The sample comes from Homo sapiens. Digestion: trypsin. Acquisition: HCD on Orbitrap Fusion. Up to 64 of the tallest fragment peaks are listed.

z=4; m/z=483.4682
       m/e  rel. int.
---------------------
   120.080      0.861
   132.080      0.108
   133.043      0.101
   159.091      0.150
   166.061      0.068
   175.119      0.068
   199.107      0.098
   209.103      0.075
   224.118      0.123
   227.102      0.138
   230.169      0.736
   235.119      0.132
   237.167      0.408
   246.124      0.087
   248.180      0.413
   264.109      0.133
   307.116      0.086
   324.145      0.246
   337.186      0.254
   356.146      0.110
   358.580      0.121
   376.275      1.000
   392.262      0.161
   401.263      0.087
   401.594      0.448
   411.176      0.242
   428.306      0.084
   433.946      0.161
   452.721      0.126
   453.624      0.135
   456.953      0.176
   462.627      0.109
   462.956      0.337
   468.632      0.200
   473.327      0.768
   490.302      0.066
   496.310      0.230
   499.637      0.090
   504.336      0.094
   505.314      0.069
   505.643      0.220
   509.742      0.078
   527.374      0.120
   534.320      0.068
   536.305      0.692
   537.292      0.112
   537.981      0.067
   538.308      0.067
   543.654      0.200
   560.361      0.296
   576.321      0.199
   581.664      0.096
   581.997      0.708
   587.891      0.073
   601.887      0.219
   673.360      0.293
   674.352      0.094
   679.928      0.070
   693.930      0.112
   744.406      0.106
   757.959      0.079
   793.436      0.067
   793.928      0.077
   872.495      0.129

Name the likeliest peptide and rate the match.
SWHPEEFNC(cam)AHC(cam)K(tmt)
P(correct): 99%

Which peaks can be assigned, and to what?
imm(F) at 120.080, imm(C(cam)) at 133.043, imm(W) at 159.091, tag ion at 230.169, a2 at 246.124, y3^2 at 337.186, internal-PEE at 356.146, y1 at 376.275, b3 at 411.176, y5^2 at 452.721, y6^2 at 509.742, y2 at 536.305, y3 at 673.360, y4 at 744.406

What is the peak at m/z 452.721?
m/z 452.721 = y5^2; the last 5 residues (CAHCK), charge 2+.

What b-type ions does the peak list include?
b3.

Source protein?
PDZ and LIM domain protein 5 (PDLIM5, Q96HC4), residues 438 to 450.